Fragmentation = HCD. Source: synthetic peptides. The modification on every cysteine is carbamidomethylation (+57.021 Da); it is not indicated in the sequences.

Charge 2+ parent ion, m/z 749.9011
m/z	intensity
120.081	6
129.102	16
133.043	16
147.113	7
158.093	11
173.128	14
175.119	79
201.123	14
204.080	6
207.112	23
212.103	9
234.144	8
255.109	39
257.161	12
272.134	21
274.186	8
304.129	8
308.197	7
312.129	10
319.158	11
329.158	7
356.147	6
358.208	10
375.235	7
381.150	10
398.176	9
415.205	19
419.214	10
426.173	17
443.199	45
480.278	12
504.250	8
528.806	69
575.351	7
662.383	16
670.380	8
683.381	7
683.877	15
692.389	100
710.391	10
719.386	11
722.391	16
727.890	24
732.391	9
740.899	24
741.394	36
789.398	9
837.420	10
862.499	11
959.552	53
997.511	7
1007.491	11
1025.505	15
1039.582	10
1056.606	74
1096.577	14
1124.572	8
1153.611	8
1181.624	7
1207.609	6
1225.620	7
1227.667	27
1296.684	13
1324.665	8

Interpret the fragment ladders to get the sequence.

The precursor ion at m/z 749.9011 carries charge 2+, so its neutral mass is 1497.788 Da.

From the C-terminus, the y series, with water plus one proton (19.018) as its origin:
y1 175.119: +156.101 = R
y2 274.186: +99.067 = V
y3 375.235: +101.049 = T
y5 575.351: +200.116 = a gap consistent with L/I + S, or T + V
y6 662.383: +87.032 = S
y8 862.499: +200.116 = a gap consistent with L/I + S, or T + V
y9 959.552: +97.053 = P
y10 1056.606: +97.054 = P
y12 1227.667: +171.061 = a gap consistent with G + N
Mass difference, last y ion to MH+: 271.13 = a gap consistent with D + R

b ladder as read from the N-terminus, with a proton (1.007) as the base:
b2 272.134: +271.127 = a gap consistent with D + R
b3 329.158: +57.024 = G
b4 443.199: +114.041 = N
b? 837.420: +394.221 = an open gap
b? 1025.505: +188.085 = a gap consistent with S + T
b? 1124.572: +99.067 = V
b? 1225.620: +101.048 = T
Beyond the last b ion, up to the whole peptide (MH+, less water): 255.16 = a gap consistent with R + V

From b 1025.505, y 575.351 and the neutral mass: 101.05 = T

These singly charged ions give only part of the sequence: <gap 271.127>GNPP<gap 200.116>STVTVR.

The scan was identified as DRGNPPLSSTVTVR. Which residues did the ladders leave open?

271.127: DR, 271.128 by calculation
200.116: LS, 200.116 by calculation
Calculated mass 1497.790 Da; observed 1497.788 Da.

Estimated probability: 99%
Annotated peaks: y1-NH3 at 158.093, int(LS-CO) at 173.128, y1 at 175.119, int(LS) at 201.123, int(NP) at 212.103, b2-NH3 at 255.109, y2-NH3 at 257.161, b2 at 272.134, y2 at 274.186, int(PPL) at 308.197, b3-NH3 at 312.129, b3 at 329.158, y3-NH3 at 358.208, y3 at 375.235, a4 at 415.205, b8++ at 419.214, b4-NH3 at 426.173, b4 at 443.199, y9++ at 480.278, b10-H2O++ at 504.250, y10++ at 528.806, y5 at 575.351, y6 at 662.383, y13-H2O++ at 683.381, y13-NH3++ at 683.877, y13++ at 692.389, parent-H2O++ at 740.899, parent-NH3++ at 741.394, b8 at 837.420, y8 at 862.499, y9 at 959.552, a10 at 997.511, b10-H2O at 1007.491, b10 at 1025.505, y10-NH3 at 1039.582, y10 at 1056.606, a11 at 1096.577, b11 at 1124.572, y11-NH3 at 1153.611, b12-H2O at 1207.609, b12 at 1225.620, y12 at 1227.667